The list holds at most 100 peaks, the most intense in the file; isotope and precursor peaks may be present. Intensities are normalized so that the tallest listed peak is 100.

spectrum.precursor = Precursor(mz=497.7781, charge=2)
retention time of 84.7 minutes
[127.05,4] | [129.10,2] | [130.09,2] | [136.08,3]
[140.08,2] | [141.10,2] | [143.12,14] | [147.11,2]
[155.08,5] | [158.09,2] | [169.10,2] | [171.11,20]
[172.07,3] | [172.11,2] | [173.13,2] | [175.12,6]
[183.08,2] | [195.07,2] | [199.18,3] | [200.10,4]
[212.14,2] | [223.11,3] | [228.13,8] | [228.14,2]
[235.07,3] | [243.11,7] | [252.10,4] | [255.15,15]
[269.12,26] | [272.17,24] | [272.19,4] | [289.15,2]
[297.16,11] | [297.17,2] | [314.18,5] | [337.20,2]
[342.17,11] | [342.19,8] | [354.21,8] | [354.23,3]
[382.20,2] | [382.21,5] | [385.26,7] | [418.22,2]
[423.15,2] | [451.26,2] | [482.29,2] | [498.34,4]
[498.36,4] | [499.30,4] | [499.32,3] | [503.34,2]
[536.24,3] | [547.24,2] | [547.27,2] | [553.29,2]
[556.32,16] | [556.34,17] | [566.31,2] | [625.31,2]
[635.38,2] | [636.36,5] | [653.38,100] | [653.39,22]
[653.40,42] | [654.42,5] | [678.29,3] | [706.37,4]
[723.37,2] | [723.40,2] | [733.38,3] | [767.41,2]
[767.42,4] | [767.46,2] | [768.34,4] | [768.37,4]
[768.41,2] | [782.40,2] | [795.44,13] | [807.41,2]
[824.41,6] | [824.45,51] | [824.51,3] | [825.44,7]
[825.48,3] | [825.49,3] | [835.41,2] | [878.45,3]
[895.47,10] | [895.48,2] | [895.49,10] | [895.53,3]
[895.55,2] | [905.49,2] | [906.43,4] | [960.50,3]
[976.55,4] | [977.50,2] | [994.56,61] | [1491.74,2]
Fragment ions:
175.12 → y1
272.17 → y2
385.26 → y3
556.32 → y5
653.38 → y6
767.41 → y7
824.45 → y8
895.48 → y9
171.11 → b2
228.13 → b3
342.17 → b4
723.37 → b8
158.09 → y1-NH3
255.15 → y2-NH3
482.29 → y4-NH3
636.36 → y6-NH3
807.41 → y8-NH3
878.45 → y9-NH3
706.37 → b8-NH3
143.12 → a2
314.18 → a4
155.08 → PG internal
172.07 → GN internal
243.11 → AGN internal
269.12 → GNP internal
382.21 → PGNI internal
Proposed peptide: VAGNPGNIPR, probability 0.99
Modifications: none; Elemental formula: C42H71N15O13; Error: +6.1 ppm; From protein: Cytosolic phospholipase A2 gamma (Pla2g4c, Q64GA5); Species: Mus musculus; Residues the ladder does not order: G6-N7

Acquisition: The sample was prepared from Mus musculus. Peptides were produced with trypsin as the protease. The experiment used TripleTOF 5600 as its mass spectrometer.